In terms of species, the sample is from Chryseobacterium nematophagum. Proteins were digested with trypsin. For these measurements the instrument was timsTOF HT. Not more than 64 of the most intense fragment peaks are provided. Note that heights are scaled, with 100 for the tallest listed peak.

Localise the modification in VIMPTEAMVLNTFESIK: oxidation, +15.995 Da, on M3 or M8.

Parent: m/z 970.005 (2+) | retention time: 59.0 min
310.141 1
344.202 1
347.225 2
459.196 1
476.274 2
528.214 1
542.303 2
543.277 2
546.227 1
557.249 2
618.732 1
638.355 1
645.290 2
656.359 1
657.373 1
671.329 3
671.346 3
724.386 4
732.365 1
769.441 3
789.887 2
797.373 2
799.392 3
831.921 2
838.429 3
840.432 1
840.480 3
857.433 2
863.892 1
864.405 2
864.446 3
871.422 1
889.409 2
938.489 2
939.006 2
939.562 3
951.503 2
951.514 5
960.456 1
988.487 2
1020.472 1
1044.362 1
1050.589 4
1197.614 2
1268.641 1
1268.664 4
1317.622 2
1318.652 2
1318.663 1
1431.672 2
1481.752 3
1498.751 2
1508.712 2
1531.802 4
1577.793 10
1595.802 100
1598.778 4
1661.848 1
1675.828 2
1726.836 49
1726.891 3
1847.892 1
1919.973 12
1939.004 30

M8 accounts for b6 at 671.346, y11 at 1268.664 and y14 at 1595.802, which M3 cannot do. M8 bears the modification, and the peptide is VIMPTEAM[Oxidation]VLNTFESIK.

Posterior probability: 99%
Fragment assignments: 344.202: b3 | 347.225: y3 | 476.274: y4 | 542.303: b5 | 546.227: int. PTEAM[Oxidation] | 645.290: int. PTEAM[Oxidation]V | 671.346: b6 | 724.386: y6 | 789.887: y14-NH3^2+ | 838.429: y7 | 871.422: b8-H2O | 889.409: b8 | 951.514: y8 | 988.487: b9 | 1050.589: y9 | 1197.614: y10 | 1268.664: y11 | 1498.751: y13 | 1531.802: y14-CH4SO | 1577.793: y14-H2O | 1595.802: y14 | 1726.836: y15 | 1939.004: p